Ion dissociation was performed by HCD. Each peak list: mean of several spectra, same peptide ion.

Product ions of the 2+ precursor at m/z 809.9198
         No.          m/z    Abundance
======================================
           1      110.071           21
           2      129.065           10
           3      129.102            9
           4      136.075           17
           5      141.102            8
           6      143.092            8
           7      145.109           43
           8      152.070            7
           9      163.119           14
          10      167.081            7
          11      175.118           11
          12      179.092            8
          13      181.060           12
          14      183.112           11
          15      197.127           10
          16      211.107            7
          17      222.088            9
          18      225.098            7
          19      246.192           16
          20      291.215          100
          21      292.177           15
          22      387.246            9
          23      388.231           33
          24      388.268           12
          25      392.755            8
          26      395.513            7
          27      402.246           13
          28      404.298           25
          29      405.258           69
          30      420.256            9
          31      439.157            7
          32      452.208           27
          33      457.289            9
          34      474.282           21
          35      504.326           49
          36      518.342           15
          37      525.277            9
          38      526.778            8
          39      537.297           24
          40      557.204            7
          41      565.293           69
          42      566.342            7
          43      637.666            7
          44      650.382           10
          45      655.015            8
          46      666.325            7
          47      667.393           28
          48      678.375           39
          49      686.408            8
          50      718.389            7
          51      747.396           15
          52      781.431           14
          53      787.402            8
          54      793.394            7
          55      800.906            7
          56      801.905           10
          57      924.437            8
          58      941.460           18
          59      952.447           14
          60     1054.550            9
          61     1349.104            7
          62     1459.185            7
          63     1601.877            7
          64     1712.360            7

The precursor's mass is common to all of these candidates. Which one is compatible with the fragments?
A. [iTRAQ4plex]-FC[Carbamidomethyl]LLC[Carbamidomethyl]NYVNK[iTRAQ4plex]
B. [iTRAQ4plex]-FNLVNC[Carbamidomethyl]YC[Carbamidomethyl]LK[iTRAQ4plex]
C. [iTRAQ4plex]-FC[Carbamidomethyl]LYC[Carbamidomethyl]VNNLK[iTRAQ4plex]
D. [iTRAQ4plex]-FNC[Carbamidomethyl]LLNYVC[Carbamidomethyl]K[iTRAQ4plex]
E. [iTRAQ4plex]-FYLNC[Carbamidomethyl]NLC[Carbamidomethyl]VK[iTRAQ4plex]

A, namely [iTRAQ4plex]-FC[Carbamidomethyl]LLC[Carbamidomethyl]NYVNK[iTRAQ4plex].

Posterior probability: 99%
Matched peaks: 291.215: y1, 405.258: y2, 504.326: y3, 667.393: y4, 781.431: y5, 941.460: y6, 1054.550: y7, 292.177: b1, 452.208: b2, 565.293: b3, 678.375: b4, 952.447: b6, 387.246: y2-18, 388.231: y2-17, 924.437: y6-17, 537.297: a3, 650.382: a4, 800.906: prec-18^2+, 136.075: immonium Y, 145.109: cleaved tag